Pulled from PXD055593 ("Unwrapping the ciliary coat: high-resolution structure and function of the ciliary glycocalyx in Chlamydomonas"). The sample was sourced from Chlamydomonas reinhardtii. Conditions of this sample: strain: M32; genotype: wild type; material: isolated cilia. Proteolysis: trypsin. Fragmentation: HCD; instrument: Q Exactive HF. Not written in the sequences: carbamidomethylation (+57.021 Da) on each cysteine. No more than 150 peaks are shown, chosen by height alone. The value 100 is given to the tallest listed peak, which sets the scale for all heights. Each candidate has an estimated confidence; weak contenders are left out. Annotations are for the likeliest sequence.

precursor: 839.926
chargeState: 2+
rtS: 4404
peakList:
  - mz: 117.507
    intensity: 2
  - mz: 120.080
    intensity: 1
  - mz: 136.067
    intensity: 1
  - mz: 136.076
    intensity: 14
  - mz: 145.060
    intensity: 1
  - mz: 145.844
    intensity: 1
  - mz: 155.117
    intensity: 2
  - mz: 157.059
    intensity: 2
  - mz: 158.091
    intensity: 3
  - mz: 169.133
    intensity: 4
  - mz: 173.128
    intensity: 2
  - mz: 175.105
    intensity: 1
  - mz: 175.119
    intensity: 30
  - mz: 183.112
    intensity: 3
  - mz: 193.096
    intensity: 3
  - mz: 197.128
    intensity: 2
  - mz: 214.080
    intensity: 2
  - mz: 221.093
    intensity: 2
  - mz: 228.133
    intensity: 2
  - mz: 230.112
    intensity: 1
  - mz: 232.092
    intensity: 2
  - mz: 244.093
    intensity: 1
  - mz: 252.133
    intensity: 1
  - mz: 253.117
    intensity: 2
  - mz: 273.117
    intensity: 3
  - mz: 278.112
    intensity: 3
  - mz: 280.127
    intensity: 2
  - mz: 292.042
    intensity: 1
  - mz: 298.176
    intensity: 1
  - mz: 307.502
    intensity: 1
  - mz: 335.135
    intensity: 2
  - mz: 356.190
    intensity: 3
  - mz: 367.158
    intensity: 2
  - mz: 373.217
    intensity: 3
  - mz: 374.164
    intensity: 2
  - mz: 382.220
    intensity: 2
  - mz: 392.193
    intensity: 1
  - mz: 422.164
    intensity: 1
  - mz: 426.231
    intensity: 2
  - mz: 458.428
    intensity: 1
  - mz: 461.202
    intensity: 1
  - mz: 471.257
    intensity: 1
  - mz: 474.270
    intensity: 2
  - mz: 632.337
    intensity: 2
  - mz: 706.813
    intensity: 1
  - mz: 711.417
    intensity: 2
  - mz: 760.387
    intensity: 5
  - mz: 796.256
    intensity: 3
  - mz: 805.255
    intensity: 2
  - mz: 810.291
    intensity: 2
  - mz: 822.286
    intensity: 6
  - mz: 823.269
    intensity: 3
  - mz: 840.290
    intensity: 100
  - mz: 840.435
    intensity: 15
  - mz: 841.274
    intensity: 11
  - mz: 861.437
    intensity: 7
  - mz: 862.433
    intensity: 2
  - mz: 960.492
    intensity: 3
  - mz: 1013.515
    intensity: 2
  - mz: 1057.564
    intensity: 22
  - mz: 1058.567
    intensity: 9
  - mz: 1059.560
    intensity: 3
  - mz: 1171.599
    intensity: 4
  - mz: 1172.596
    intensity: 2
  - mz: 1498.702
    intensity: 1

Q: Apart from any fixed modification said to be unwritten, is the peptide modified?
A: No, there is none to report.

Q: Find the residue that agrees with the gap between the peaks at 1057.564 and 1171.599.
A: The distance between the peaks is 114.035, which fits the residue mass of asparagine (N), 114.043.

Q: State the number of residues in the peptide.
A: 17 residues in total.

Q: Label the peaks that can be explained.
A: y1 +R = 175.119, y3 +PT = 373.217, y4 +T = 474.270, y6 +AS = 632.337, y8 +GA = 760.387, y9 +T = 861.437, y10 +V = 960.492, y11 +P = 1057.564, y12 +N = 1171.599, y1-NH3 = 158.091, y3-NH3 = 356.190, b2-H2O = 183.112, a2 = 173.128, int. SG = 145.060, int. PV-CO = 169.133, int. GY-CO = 193.096, int. PV = 197.128, int. SSG-H2O = 214.080, int. GY = 221.093, int. TGA = 230.112, int. SSG = 232.092, int. YN = 278.112, int. PVT = 298.176, int. GYN = 335.135, int. SGYN = 422.164, int. PVTGA = 426.231, imm Y = 136.076, y9 13C = 862.433, y11 13C = 1058.567, y12 13C = 1172.596

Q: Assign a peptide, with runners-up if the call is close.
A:
1. LSSGYNPVTGAASTPTR [99%]

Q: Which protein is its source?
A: PPM-type phosphatase domain-containing protein (CHLRE_08g358616v5, A0A2K3DGC8), residues 345 to 361.